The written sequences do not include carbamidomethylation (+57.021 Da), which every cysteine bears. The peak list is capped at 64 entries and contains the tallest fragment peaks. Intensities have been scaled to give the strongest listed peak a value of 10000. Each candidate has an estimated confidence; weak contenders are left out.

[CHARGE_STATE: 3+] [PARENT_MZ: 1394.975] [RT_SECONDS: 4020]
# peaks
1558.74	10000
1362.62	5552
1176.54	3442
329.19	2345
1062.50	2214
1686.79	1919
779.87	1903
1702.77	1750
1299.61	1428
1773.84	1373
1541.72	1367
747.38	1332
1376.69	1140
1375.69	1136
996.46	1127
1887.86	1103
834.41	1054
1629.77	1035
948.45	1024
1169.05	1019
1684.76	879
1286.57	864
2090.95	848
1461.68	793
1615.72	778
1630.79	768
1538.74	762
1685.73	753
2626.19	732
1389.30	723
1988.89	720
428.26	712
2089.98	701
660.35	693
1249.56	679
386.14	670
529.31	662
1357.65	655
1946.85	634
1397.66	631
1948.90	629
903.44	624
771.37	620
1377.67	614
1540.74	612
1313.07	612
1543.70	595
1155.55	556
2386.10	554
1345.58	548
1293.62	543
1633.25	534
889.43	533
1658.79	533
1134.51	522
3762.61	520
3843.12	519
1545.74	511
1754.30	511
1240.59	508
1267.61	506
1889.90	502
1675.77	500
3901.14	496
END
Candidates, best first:
* (+42.01)-MDPYKYRPASSYNSPFFTTNSGAPVWNNNSSMTVGPR - 0.95
Mods: acetylation on the N-terminus; Formula: C185H268N50O58S2; Matched intensity: 70%; Bond coverage: 23 of 36; Measured neutral mass: 4181.903 Da; Order not shown by the fragments: M1-P3, Y4-R7, P8-N13, P15-F16, G35-R37
Ions assigned:
329.19: y3
386.14: b3
428.26: y4
529.31: y5
660.35: y6
747.38: y7
771.37: y14-NH3(2+)
779.87: y14(2+)
834.41: y8
948.45: y9
996.46: b7
1062.50: y10
1176.54: y11
1313.07: b23(2+)
1345.58: y12-NH3
1362.62: y12
1389.30: precursor-NH3(3+)
1461.68: y13
1540.74: y14-H2O
1541.72: y14-NH3
1558.74: y14
1615.72: b13
1629.77: y15
1684.76: b14-H2O
1685.73: b14-NH3
1686.79: y16
1702.77: b14
1773.84: y17
1887.86: y18
1946.85: b16
1988.89: y19
2089.98: y20

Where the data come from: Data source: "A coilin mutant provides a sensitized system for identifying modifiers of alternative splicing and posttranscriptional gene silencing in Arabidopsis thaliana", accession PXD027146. The specimen is from Arabidopsis thaliana. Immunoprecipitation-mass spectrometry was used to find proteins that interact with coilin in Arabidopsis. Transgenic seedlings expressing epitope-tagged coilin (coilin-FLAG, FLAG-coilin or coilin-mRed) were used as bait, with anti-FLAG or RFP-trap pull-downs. Recorded for this sample: strain: Col-0; material: seedlings; time: 2 weeks old. The proteins were cleaved with trypsin. Note that the data were acquired on Q Exactive with HCD fragmentation.